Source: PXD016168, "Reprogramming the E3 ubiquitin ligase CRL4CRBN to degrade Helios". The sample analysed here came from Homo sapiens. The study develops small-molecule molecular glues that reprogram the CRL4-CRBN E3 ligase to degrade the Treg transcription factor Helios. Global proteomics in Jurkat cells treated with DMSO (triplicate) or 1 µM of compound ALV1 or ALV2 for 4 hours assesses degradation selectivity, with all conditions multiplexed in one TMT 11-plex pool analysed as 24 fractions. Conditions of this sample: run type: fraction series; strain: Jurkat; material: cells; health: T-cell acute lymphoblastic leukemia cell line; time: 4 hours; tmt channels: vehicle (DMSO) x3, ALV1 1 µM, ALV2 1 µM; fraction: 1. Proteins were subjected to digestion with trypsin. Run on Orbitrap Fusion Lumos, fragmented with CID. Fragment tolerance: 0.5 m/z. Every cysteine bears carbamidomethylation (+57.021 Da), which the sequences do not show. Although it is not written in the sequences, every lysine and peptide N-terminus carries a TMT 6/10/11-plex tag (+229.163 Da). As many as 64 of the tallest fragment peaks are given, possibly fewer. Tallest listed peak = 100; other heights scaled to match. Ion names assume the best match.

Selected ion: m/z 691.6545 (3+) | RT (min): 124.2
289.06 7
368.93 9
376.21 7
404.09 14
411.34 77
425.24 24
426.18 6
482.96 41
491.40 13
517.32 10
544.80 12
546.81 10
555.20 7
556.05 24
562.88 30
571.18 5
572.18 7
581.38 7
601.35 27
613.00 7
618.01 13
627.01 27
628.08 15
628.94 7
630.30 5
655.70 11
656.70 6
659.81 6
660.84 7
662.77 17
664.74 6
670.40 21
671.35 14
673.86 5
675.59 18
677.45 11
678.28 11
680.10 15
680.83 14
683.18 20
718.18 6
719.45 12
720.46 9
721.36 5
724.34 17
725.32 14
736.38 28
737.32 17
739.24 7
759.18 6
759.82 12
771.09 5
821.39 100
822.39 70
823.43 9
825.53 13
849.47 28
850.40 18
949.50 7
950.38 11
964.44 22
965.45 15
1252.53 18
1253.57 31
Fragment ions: {"y3 +SYR": 425.24, "y6 +PAM": 724.34, "y7 +P": 821.39, "y7++": 411.34, "y8 +Q": 949.50, "y9++ +C": 555.20, "y10++ +D": 613.00, "b4": 736.38, "b5 +I": 849.47, "b6 +D": 964.44, "b6++": 482.96, "b7++ +C": 562.88, "b8 +Q": 1252.53, "b8++": 627.01, "b9++ +P": 675.59, "b11++ +PA": 759.82, "b14++ +MSY": 950.38, "b8-H2O++": 618.01, "y3 isotope": 426.18, "b4 isotope": 737.32, "b5 isotope": 850.40, "b6 isotope": 965.45}
Candidates:
1) M[Oxidation]DLMIDCQPPAMSYR (confidence 60%)
2) MDLM[Oxidation]IDCQPPAMSYR (confidence 35%)